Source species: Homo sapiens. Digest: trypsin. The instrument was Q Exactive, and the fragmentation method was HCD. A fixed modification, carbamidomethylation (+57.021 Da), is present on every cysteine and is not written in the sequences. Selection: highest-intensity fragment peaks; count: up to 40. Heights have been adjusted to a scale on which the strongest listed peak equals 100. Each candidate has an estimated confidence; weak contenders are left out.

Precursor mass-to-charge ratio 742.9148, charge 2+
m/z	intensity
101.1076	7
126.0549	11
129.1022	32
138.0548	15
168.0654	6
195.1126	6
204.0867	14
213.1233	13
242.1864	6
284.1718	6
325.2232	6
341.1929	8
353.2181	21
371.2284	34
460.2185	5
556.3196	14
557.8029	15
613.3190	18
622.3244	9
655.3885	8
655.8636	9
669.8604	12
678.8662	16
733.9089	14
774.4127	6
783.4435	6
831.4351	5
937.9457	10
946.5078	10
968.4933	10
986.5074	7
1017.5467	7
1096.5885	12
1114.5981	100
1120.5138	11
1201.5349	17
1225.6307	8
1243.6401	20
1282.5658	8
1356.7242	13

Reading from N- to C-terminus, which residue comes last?
K, lysine.

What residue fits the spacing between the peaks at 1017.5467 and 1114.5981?
With a residue mass of 97.0528, proline (P) matches the gap of 97.0514.

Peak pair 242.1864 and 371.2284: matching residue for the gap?
Here the gap is 129.0420, a match for glutamate (E) with its residue mass of 129.0426.

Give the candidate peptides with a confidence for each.
KLEPAYQVSKGHK
Chance of being right: 99%

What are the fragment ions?
101.1076 a1, 129.1022 y1-18, 242.1864 b2, 284.1718 y2, 341.1929 y3, 353.2181 b3-18, 371.2284 b3, 460.2185 PAYQ internal, 556.3196 y5, 557.8029 y10^2, 613.3190 y11-18^2, 622.3244 y11^2, 655.3885 y6, 669.8604 b12^2, 678.8662 y12^2, 733.9089 parent-18^2, 783.4435 y7, 946.5078 y8, 1017.5467 y9, 1096.5885 y10-18, 1114.5981 y10, 1225.6307 y11-18, 1243.6401 y11, 1356.7242 y12

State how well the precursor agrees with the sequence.
Since the calculated m/z is 742.9146, the error works out to +0.2 ppm.

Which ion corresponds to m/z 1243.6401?
That peak, m/z 1243.6401, is y11: the last 11 residues (EPAYQVSKGHK), charge 1+.

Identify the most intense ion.
You are looking at y10 at m/z 1114.5981, which corresponds to the last 10 residues (PAYQVSKGHK), charge 1+.